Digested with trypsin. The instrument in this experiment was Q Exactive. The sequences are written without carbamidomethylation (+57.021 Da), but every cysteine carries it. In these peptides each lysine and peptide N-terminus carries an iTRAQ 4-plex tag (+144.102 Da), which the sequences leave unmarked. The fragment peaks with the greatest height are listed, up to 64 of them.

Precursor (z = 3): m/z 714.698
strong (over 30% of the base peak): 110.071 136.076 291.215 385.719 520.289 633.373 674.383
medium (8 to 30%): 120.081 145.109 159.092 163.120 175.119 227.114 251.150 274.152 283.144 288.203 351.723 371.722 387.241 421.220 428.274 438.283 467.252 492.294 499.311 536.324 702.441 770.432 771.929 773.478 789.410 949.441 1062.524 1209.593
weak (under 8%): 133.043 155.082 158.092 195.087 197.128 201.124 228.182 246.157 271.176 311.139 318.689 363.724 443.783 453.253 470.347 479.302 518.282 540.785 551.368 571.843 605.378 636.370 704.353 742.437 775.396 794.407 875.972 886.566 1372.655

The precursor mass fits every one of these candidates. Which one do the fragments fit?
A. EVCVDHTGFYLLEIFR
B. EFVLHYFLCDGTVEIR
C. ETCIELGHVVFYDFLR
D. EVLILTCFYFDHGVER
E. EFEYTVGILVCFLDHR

Answer: B

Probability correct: 99%
Peak identities: 110.07 (immonium H), 120.08 (immonium F), 133.04 (immonium C(cam)), 136.08 (immonium Y), 145.11 (intact tag), 158.09 (y1-NH3), 175.12 (y1), 201.12 (int(TV)), 246.16 (a1), 251.15 (int(LH)), 271.18 (y2-NH3), 274.15 (b1), 283.14 (int(YF-CO)), 288.20 (y2), 311.14 (int(YF)), 385.72 (b5++), 421.22 (b2), 467.25 (b6++), 492.29 (a3), 520.29 (b3), 540.79 (b7++), 605.38 (a4), 633.37 (b4), 674.38 (y6), 742.44 (a5), 770.43 (b5), 789.41 (y7), 949.44 (y8), 1062.52 (y9), 1209.59 (y10), 1372.66 (y11)